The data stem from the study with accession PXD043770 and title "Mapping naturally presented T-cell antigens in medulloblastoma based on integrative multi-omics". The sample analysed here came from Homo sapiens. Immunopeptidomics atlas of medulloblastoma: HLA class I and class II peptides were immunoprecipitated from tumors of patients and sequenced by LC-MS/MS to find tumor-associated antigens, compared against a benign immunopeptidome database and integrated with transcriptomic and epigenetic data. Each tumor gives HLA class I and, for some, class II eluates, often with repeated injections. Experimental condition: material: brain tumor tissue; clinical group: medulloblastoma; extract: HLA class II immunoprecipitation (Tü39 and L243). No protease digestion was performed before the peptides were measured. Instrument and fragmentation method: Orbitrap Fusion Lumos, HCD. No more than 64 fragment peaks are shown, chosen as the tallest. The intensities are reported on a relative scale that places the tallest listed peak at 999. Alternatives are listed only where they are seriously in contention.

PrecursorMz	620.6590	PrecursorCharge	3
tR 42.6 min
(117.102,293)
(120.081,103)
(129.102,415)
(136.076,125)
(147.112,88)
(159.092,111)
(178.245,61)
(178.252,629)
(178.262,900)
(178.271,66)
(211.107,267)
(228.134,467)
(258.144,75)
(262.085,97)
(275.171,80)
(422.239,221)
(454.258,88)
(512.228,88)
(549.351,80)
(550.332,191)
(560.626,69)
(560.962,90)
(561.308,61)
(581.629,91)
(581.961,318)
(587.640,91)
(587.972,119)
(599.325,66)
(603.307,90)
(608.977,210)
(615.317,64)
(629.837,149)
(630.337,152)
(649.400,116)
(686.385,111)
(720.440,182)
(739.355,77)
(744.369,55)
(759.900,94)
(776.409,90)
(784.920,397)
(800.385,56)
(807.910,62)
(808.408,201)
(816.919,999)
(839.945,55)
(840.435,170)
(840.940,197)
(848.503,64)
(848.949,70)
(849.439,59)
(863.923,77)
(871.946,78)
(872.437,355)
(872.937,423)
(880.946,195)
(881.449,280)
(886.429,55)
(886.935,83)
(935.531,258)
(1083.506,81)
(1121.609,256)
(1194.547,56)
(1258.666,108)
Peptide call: VQNM(ox)LHWSQAVKFQK (confidence 99%)
Formula: C84H130N24O22S; Calculated mass: 1858.9512 Da; Mass error: +2.1 ppm; Explained intensity: 61%; Cleavages seen: 14 of 14; Protein match: Lysosomal acid lipase/cholesteryl ester hydrolase (LIPA, P38571); Location: 290-304; Neutral mass: 1858.955 Da
Fragment matches:
(117.102,293) ?
(120.081,103) F immonium
(129.102,415) y1-H2O
(136.076,125) ?
(147.112,88) y1
(159.092,111) W immonium
(178.245,61) ?
(178.252,629) ?
(178.262,900) ?
(178.271,66) ?
(211.107,267) b2-NH3
(228.134,467) b2
(258.144,75) y2-NH3
(262.085,97) internal-NM(ox)
(275.171,80) y2
(422.239,221) y3
(454.258,88) ?
(512.228,88) internal-NM(ox)LH
(549.351,80) ?
(550.332,191) y4
(560.626,69) ?
(560.962,90) ?
(561.308,61) y9++
(581.629,91) ?
(581.961,318) ?
(587.640,91) ?
(587.972,119) ?
(599.325,66) prec-CH4SO+++
(603.307,90) ?
(608.977,210) ?
(615.317,64) ?
(629.837,149) y10++
(630.337,152) y10++ iso1
(649.400,116) y5
(686.385,111) y11++
(720.440,182) y6
(739.355,77) b6
(744.369,55) ?
(759.900,94) y12++
(776.409,90) ?
(784.920,397) y13-CH4SO++
(800.385,56) ?
(807.910,62) y13-H2O++
(808.408,201) y13-NH3++
(816.919,999) y13++
(839.945,55) ?
(840.435,170) ?
(840.940,197) ?
(848.503,64) y7
(848.949,70) y14-CH4SO++
(849.439,59) ?
(863.923,77) ?
(871.946,78) y14-H2O++
(872.437,355) y14-NH3++
(872.937,423) y14-NH3++ iso1
(880.946,195) y14++
(881.449,280) y14++ iso1
(886.429,55) ?
(886.935,83) ?
(935.531,258) y8
(1083.506,81) ?
(1121.609,256) y9
(1194.547,56) ?
(1258.666,108) y10